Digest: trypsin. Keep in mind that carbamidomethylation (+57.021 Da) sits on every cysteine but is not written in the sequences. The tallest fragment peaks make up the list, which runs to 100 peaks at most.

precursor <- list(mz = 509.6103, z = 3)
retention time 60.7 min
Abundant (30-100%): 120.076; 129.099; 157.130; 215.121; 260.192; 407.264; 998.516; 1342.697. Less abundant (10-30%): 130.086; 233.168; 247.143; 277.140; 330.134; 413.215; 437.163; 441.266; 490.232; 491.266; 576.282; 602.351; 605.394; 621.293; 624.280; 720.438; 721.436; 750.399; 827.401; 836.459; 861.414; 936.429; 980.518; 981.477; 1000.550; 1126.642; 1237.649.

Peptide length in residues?
Length: 13 residues.

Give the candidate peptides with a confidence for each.
ALSEKYDDVVFLK
Match probability: 0.99

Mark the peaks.
y2 260.19
y3 407.26
y11 1342.70
y8 998.52
y1-NH3 130.09
y5 605.39
y6 720.44
y10-H2O 1237.65
y8-H2O 980.52
y8-NH3 981.48